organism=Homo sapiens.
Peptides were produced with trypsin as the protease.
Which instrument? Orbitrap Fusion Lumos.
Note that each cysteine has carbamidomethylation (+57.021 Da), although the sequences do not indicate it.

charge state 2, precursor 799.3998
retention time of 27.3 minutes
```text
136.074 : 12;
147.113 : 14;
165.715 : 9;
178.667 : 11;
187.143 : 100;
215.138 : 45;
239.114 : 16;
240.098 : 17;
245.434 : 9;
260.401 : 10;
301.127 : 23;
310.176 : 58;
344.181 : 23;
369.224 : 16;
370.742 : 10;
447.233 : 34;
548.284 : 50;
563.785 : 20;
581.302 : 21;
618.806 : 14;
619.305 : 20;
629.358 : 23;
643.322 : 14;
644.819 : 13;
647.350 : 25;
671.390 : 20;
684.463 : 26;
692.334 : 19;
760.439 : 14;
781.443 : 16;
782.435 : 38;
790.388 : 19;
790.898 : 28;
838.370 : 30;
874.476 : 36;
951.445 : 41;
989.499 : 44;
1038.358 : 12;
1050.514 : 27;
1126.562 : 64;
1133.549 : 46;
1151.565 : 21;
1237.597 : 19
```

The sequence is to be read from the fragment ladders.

With a charge of 2+, the precursor at m/z 799.3998 amounts to 1596.785 Da as a neutral molecule.

Stepping through the y ions from the C-terminus, beginning from water plus a proton (19.018):
y1 147.113: +128.095 = K
y2 310.176: +163.063 = Y
y3 447.233: +137.057 = H
y4 548.284: +101.051 = T
y5 647.350: +99.066 = V
y6 760.439: +113.089 = L/I
y7 874.476: +114.037 = N
y8 989.499: +115.023 = D
y9 1126.562: +137.063 = H
Taking the last y ion from MH+ leaves 471.23 = an unread stretch

In the b series, reading runs from the N-terminus and begins at a proton (1.007):
b2 215.138: +214.131 = a gap that may be L/I + T (this step gives no order)
b3 344.181: +129.043 = E
b(n) 838.370: +494.189 = an unread stretch
b(n) 951.445: +113.075 = L/I
b(n) 1050.514: +99.069 = V
b(n) 1151.565: +101.051 = T
(MH+ - H2O) less the final b ion: 428.22 = an unread stretch

Given the precursor mass, the b ion at 344.181 and the y ion at 1126.562 break bonds that are 128.06 apart: Q

Result: <214.131>EQHDNLVTHYK, incomplete where a mass is shown. L = Leu or Ile.

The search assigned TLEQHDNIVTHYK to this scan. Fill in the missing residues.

214.131: TL, 214.132 by calculation
Peptide mass: 1596.790 Da (calculated).

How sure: 0.99
Matched peaks:
  147.113 y1
  310.176 y2
  447.233 y3
  548.284 y4
  647.350 y5
  760.439 y6
  874.476 y7
  989.499 y8
  1126.562 y9
  563.785 y9²⁺
  692.334 y11²⁺
  215.138 b2
  344.181 b3
  838.370 b7
  951.445 b8
  1050.514 b9
  1151.565 b10
  644.819 b11²⁺
  1237.597 y10-NH3
  618.806 y10-H2O²⁺
  619.305 y10-NH3²⁺
  1133.549 b10-H2O
  187.143 a2
  790.388 parent-H2O²⁺
  790.898 parent-NH3²⁺
  239.114 int. TH
  301.127 int. HY
  136.074 imm Y